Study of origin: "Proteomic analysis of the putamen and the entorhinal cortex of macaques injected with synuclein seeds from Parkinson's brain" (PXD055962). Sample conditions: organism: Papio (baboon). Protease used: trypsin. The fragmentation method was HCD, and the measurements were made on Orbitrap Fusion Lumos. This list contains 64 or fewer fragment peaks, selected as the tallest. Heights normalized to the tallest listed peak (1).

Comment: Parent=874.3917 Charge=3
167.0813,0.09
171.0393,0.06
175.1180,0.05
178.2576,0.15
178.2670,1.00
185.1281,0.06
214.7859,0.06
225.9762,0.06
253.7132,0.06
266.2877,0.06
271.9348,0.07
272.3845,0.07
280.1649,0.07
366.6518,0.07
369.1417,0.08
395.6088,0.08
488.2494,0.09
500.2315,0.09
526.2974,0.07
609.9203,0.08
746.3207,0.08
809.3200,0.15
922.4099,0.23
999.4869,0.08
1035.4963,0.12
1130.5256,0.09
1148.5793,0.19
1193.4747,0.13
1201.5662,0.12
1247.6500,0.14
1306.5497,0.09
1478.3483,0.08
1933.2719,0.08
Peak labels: 526.2974 = y4, 746.3207 = b13^2, 999.4869 = y8, 1130.5256 = y9, 1193.4747 = b10, 1201.5662 = y10, 1306.5497 = b11
Best hit: KPDYDDWESGLNAMEC[+57.0215]ALHLEK, strong, 90%
PTMs: carbamidomethylation on C16; Monoisotopic mass: 2620.1574 Da; Mass error: -1.6 ppm; Share of listed intensity explained: 17%; Backbone bonds with an ion: 6 of 21; Protein: Ferritin (FTH1, A0A096MPD7); Stretches of unproven order: K1-G10, E15-L18, H19-K22